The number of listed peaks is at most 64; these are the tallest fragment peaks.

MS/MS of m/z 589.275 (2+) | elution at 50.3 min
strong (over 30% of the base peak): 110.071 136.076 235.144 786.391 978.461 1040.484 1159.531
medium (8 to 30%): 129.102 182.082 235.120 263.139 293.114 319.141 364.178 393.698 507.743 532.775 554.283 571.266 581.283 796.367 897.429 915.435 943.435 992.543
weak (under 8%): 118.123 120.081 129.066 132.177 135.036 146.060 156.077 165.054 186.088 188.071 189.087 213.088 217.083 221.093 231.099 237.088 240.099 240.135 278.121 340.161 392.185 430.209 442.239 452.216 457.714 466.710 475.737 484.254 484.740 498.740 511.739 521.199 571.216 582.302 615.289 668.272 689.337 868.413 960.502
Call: HPFKFSDHY
Estimated confidence: very high
Calculated monoisotopic mass: 1176.5352 Da
Matched intensity: 37%
Backbone bonds with an ion: 7 of 8
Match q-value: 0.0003
Organism: Homo sapiens
Neutral mass: 1176.535 Da
Order not fixed by the main ion series: S6-D7
Fragment matches:
| m/z | ion |
|---|---|
| 182.082 | y1 |
| 319.141 | y2 |
| 521.199 | y4 |
| 668.272 | y5 |
| 796.367 | y6 |
| 943.435 | y7 |
| 1040.484 | y8 |
| 235.120 | b2 |
| 430.209 | b7^2 |
| 498.740 | b8^2 |
| 511.739 | y8-H2O^2 |
| 364.178 | b3-H2O |
| 978.461 | b8-H2O |
| 110.071 | imm H |
| 120.081 | imm F |
| 136.076 | imm Y |

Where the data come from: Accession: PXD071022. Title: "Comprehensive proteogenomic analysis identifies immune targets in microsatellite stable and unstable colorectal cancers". The sample derives from Homo sapiens. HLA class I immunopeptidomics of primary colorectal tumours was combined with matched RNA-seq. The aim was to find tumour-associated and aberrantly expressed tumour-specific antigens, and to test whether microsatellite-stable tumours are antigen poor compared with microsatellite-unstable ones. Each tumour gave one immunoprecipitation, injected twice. The sample: material: primary tumor tissue (sigmoid colon); clinical group: colon adenocarcinoma; extract: HLA class I peptides (W6/32 immunoprecipitation). Proteolytic digestion was not part of the sample preparation. Mass spectrometer used: Orbitrap Ascend.